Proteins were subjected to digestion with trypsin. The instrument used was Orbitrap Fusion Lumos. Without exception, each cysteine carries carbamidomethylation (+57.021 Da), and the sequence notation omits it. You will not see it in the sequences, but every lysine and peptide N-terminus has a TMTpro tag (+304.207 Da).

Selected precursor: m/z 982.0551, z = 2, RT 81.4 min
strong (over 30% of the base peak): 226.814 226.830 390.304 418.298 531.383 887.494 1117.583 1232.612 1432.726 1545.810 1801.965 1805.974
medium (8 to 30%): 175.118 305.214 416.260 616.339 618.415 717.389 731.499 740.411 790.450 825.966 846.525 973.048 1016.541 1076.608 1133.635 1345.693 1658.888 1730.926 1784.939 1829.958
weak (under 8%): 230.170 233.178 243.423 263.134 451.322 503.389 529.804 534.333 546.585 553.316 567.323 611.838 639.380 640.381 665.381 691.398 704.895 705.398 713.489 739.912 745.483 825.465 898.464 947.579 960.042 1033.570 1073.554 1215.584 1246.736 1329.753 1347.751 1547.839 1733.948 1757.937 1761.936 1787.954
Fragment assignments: 175.118 -> y1+, 305.214 -> whole tag, 390.304 -> a1+, 416.260 -> y3+, 418.298 -> b1+, 503.389 -> a2+, 531.383 -> b2+, 616.339 -> y5+, 618.415 -> b3+, 713.489 -> b4-H2O+, 717.389 -> y6+, 731.499 -> b4+, 846.525 -> b5+, 887.494 -> y8+, 947.579 -> b6+, 973.048 -> precursor-H2O++, 1016.541 -> y9+, 1076.608 -> b7+, 1117.583 -> y10+, 1133.635 -> b8+, 1215.584 -> y11-NH3+, 1232.612 -> y11+, 1329.753 -> b10-H2O+, 1345.693 -> y12+, 1432.726 -> y13+, 1545.810 -> y14+, 1547.839 -> b12+, 1658.888 -> b13-NH3+
Plausible peptides:
* ILSIDTEGLTAEQIR: 0.99
PTMs: only the fixed ones
Chemical formula: C79[13C]7H148N20[15N]2O29
Theoretical neutral mass: 1962.0958 Da
Error: -0.1 ppm
Explained intensity: 59%
Bond coverage: 12 of 14
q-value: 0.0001
Precursor neutral mass: 1962.096 Da
Residues the ladder does not order: A11-E12, Q13-I14